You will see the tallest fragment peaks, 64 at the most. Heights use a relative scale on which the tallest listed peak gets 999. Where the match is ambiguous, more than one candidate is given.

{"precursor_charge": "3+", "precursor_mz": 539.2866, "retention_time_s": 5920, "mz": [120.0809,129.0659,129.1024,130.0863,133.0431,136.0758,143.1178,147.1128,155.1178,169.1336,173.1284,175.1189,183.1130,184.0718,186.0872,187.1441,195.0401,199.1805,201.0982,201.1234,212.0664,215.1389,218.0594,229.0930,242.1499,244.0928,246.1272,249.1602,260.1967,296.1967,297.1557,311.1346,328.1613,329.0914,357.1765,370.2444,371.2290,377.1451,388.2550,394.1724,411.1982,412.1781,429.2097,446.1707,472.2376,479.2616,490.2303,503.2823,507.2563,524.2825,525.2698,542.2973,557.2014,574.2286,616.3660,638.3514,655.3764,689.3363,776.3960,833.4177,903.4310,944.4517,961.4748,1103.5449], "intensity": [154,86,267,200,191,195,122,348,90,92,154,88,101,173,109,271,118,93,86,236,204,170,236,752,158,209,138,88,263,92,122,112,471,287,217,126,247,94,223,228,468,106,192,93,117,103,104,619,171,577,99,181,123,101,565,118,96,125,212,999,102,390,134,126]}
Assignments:
833.4177	y7+
229.0930	b2+
503.2823	y4+
524.2825	b5-H2O+
616.3660	y5+
328.1613	b3+
411.1982	b4-H2O+
944.4517	y8-NH3+
147.1128	y1+
187.1441	internal TL-CO
129.1024	y1-H2O+
260.1967	y2+
371.2290	y3-NH3+
201.1234	internal VT
218.0594	internal GC(+57.02)
388.2550	y3+
357.1765	internal IDQ
776.3960	y6+
244.0928	internal DQ
212.0664	b2-NH3+
130.0863	y1-NH3+
429.2097	b4+
133.0431	immonium C(cam)
542.2973	b5+
215.1389	internal TL
242.1499	internal LQ
173.1284	internal VT-CO
961.4748	y8+
370.2444	y3-H2O+
638.3514	b6-NH3+
472.2376	y8-H2O++
311.1346	b3-NH3+
186.0872	internal QG
412.1781	b4-NH3+
183.1130	internal VT-H2O
525.2698	b5-NH3+
655.3764	b6+
446.1707	internal GC(+57.02)ID
201.0982	a2+
Assignment: NNVTLLQGC(+57.02)IDQLK [0.99]
Mods: carbamidomethylation on C9 | Monoisotopic mass: 1614.8399 Da | Mass error: -1.2 ppm | Explained intensity: 76% | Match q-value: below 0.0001 | Measured neutral mass: 1614.838 Da

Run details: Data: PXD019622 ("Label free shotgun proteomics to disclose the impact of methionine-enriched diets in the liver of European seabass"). This sample is of Dicentrarchus labrax origin. The sample: material: liver; time: 85 days of feeding. The digestion used trypsin. Instrument = Q Exactive.